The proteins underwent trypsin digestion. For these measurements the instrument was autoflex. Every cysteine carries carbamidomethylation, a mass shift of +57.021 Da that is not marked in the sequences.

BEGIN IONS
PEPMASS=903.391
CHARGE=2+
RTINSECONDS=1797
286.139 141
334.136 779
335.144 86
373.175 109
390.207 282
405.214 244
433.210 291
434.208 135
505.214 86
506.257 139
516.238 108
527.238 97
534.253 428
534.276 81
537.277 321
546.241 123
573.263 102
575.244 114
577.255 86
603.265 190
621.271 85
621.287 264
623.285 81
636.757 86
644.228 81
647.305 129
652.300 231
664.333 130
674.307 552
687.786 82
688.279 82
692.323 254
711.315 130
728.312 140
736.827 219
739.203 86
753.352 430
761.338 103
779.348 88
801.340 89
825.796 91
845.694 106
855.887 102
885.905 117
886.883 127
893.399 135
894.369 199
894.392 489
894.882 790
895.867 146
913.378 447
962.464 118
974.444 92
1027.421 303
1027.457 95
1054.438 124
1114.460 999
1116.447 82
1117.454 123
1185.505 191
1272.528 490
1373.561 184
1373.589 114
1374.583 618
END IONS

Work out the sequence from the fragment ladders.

Neutral mass 1804.767 Da (precursor m/z 903.391, 2+).

y series read C-terminus first; origin at water plus a proton (19.018):
y? 390.207: +371.189 = residues not identified by this step
y? 537.277: +147.070 = F
y? 652.300: +115.023 = D
y? 753.352: +101.052 = T
y? 913.378: +160.026 = C(+57.02)
y? 1027.421: +114.043 = N
y? 1114.460: +87.039 = S
y? 1185.505: +71.045 = A
y? 1272.528: +87.023 = S
y? 1373.561: +101.033 = T
Last y ion to whole peptide (MH+): 432.21 = residues not identified by this step

b ladder, starting at 1.007 for a proton, read from the N-terminus:
b? 334.136: +333.129 = a gap that fits F + W, or M(+15.99) + W (order open)
b? 433.210: +99.074 = V
b? 534.253: +101.043 = T
b? 621.287: +87.034 = S
b? 692.323: +71.036 = A
b? 779.348: +87.025 = S
b? 893.399: +114.051 = N

Putting the steps together: <gap 333.129>VTSASNCTDF<gap 371.189>. This is not a full sequence.

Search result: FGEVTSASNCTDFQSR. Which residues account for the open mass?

FGE accounts for the 333.129 gap (calc. 333.132).
QSR accounts for the 371.189 gap (calc. 371.192).
Total: 1804.769 Da calculated, 1804.767 Da from the precursor.

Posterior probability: 0.99
Fragment annotation: int(GEV) (286.139); b3 (334.136); y3 (390.207); a4 (405.214); b4 (433.210); y8-H2O^2 (505.214); a5 (506.257); b5-H2O (516.238); b5 (534.253); y4 (537.277); b6 (621.287); y11^2 (636.757); y5 (652.300); b7-H2O (674.307); b7 (692.323); y13-NH3^2 (728.312); y13^2 (736.827); y6 (753.352); b8-H2O (761.338); b8 (779.348); y14^2 (801.340); b9 (893.399); precursor-H2O^2 (894.392); precursor-NH3^2 (894.882); y7 (913.378); y8 (1027.421); y9 (1114.460); y10 (1185.505); y11 (1272.528); y12 (1373.561)